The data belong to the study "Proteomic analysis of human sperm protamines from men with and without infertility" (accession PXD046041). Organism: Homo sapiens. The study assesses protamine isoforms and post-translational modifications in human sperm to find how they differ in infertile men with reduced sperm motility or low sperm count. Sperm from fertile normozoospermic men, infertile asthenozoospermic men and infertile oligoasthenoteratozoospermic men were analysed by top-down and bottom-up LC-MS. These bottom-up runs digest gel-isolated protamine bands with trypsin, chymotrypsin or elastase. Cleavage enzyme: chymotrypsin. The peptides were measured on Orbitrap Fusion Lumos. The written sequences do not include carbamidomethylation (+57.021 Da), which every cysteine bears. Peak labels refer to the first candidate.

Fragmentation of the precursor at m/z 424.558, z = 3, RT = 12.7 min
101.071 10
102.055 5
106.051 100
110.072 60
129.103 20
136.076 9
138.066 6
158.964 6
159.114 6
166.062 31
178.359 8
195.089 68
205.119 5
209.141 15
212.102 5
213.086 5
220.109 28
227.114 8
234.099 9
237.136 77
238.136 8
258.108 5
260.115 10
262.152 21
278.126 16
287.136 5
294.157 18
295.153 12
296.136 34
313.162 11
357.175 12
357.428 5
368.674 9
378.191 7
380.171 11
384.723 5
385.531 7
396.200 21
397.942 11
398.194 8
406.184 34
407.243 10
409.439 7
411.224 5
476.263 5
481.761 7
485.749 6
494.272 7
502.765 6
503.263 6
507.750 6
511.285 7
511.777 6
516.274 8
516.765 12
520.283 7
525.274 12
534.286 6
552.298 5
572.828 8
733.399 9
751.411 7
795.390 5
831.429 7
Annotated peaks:
ion	m/z
Imm-Q	101.071
Imm-E	102.055
y1	106.051
Imm-H	110.072
y2	205.119
a2	209.141
b2	237.136
b3	294.157
b4	407.243
b5-H2O	476.263
b9-H2O^2+	481.761
b5	494.272
b10-H2O^2+	525.274
b10^2+	534.286
b7-H2O	733.399
b7	751.411
Rank 1: VHGLSKEQTSVS (firm)
Mods: none | Share of listed intensity explained: 39% | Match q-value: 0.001 | Protein match: Semenogelin-1 (SEMG1, P04279) | Residues: 168-179 | Protein's organism: Homo sapiens | Precursor neutral mass: 1270.652 Da | Peptide ends: one end was not made by the enzyme